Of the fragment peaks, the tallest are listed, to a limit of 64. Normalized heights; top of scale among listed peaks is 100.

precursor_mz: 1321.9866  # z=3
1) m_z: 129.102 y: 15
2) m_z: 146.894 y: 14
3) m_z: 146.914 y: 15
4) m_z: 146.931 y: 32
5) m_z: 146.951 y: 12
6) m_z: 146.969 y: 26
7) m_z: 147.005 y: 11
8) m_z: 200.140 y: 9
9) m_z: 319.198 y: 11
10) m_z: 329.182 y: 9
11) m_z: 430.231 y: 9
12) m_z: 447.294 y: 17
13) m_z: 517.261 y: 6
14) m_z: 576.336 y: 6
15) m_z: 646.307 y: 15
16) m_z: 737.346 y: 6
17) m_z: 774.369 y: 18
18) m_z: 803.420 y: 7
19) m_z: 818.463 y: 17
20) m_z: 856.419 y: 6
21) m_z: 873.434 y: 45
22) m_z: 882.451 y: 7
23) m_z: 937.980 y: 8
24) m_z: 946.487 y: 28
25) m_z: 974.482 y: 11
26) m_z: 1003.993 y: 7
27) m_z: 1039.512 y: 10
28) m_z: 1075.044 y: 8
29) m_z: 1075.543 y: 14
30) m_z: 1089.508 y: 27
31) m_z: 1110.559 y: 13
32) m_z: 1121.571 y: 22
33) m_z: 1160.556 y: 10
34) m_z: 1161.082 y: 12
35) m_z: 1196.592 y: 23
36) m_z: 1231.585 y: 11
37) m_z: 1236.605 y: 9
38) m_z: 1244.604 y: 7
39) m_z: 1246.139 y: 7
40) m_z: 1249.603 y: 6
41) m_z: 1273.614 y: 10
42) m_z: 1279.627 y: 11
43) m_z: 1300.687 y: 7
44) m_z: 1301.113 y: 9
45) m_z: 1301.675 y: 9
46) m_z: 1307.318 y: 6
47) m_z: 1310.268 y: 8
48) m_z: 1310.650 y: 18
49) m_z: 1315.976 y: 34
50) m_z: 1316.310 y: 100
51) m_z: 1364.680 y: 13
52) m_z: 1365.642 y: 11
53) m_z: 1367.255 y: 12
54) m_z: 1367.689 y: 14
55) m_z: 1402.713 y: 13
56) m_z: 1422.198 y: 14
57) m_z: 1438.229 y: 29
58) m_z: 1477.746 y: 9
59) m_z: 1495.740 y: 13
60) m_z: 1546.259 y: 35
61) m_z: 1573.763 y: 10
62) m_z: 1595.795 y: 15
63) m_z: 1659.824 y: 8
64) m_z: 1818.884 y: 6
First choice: AKETSEQVTDAANQVATAAADQSAKLQDTSDELEKTAK, 0.99
Chemical formula: C162H271N47O68 | Matched intensity: 73% | Cleavages seen: 28 of 37 | Source protein: Methyl-accepting chemotaxis protein (MMP0413, Q6M058) | Position in protein: 448-485 | Taxon: Methanococcus maripaludis | Stretches of unproven order: A1-K2, N13-Q14, S23-A24, L26-Q27, T29-D31, E32-L33, T36-K38
What each peak is:
  129.102 y1-18
  200.140 b2
  319.198 y3
  329.182 b3
  430.231 b4
  447.294 y4
  517.261 b5
  576.336 y5
  646.307 b6
  737.346 b14^2+
  774.369 b7
  803.420 y14^2+
  818.463 y7
  856.419 b8-17
  873.434 b8
  882.451 y16^2+
  937.980 y17-17^2+
  946.487 y17^2+
  974.482 b9
  1003.993 y18^2+
  1039.512 y19^2+
  1075.044 y20^2+
  1075.543 y20^2+ 13C
  1089.508 b10
  1110.559 y21^2+
  1121.571 y10
  1160.556 b11
  1161.082 y22^2+
  1196.592 y23^2+
  1231.585 b12
  1236.605 y11
  1246.139 y24^2+
  1315.976 prec-18^3+
  1316.310 prec-17^3+
  1402.713 y27^2+
  1422.198 b28^2+
  1438.229 y28^2+
  1477.746 y13
  1495.740 y29^2+
  1546.259 y30^2+
  1573.763 b31^2+
  1595.795 y31^2+
  1659.824 y32^2+

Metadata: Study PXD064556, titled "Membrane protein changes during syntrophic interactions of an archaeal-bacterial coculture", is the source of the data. Organisms in this study: Nitratidesulfovibrio vulgaris str. Hildenborough and Methanococcus maripaludis S2. Conditions of this sample: treatment: monoculture; material: whole cells; medium: CCMA medium, anaerobic, 37 °C; time: stationary phase. Cleaved with trypsin. Recorded with HCD fragmentation (instrument: Orbitrap Exploris 480).